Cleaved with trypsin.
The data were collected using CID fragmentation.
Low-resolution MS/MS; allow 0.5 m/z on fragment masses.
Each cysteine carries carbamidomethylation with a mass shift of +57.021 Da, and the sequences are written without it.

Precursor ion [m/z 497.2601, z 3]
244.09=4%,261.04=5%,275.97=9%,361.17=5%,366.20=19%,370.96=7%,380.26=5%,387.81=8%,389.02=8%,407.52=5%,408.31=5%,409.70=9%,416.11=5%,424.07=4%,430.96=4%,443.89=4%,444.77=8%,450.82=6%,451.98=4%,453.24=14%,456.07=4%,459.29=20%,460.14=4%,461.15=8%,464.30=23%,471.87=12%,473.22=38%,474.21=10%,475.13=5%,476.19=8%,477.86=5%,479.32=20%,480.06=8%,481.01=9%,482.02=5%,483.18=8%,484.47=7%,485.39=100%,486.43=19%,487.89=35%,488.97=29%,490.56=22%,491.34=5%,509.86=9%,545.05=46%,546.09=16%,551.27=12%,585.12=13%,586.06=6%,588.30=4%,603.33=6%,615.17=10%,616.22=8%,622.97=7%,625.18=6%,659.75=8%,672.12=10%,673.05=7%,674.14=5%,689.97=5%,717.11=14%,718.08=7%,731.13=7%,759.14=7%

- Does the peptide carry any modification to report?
  No.

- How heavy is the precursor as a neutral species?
  Computed: 1488.758 Da. Method: (m/z − 1.00728) × 3.

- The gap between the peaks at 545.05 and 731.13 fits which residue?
  The observed gap, 186.08, agrees with the residue mass of tryptophan (W), 186.08.

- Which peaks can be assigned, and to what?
  261.04 (y2); 389.02 (y3); 487.89 (y4); 545.05 (y5); 731.13 (y6); 366.20 (y6++); 409.70 (y7++); 453.24 (y8++); 509.86 (y9++); 585.12 (b5); 759.14 (b7); 473.22 (b8++); 551.27 (b10++); 672.12 (b6 or b12++); 546.09 (y5 13C); 586.06 (b5 13C)

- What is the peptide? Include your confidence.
  DKEVISSWGVQNK
Match probability: 99%
Lower-ranked matches: none

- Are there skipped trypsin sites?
  1, on the C-terminal side of K2.

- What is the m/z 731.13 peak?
  Peak at m/z 731.13, assigned y6: the last 6 residues (WGVQNK), charge 1+.